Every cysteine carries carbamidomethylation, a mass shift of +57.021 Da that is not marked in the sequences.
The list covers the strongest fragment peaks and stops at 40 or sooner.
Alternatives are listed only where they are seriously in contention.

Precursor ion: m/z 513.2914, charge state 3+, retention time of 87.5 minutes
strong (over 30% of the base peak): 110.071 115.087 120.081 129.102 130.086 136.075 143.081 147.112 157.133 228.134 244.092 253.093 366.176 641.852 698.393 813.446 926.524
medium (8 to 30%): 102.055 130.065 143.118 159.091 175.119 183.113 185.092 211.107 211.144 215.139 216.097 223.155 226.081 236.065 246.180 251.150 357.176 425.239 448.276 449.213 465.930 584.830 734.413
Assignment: AALNELIDHITTVK
Assignment confidence: 0.99
Also possible: none found
Mods: none
Calculated mass: 1536.8512 Da
Mass error: +0.8 ppm
Explained intensity: 73%
Bond coverage: 8 of 13
From protein: Serine/threonine protein phosphatase 2A regulatory subunit (Bma-pptr-1, A0A7I4KMN3)
Protein positions: 115-128
Protein's organism: Brugia malayi
Annotated peaks: y1 = 147.112 | y2 = 246.180 | y4 = 448.276 | y7 = 813.446 | y8 = 926.524 | y10++ = 584.830 | y11++ = 641.852 | y12++ = 698.393 | y12+++ = 465.930 | b2 = 143.081 | y1-H2O = 129.102 | y1-NH3 = 130.086 | a2 = 115.087 | internal IT = 215.139 | internal NE-CO = 216.097 | internal HI-CO = 223.155 | internal NE-H2O = 226.081 | internal LN = 228.134 | internal NE = 244.092 | internal HI = 251.150 | internal DH = 253.093 | internal LNE = 357.176 | internal IDH = 366.176 | immonium E = 102.055 | immonium H = 110.071

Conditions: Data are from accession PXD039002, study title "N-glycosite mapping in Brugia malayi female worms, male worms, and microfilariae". The sample under study is from Brugia malayi. Experimental condition: material: microfilariae; time: microfilariae; treatment: PNGase F deglycosylation in 18O water; extract: total tryptic peptides (no enrichment). Protein digestion was performed with trypsin. Measured on Q Exactive (HCD).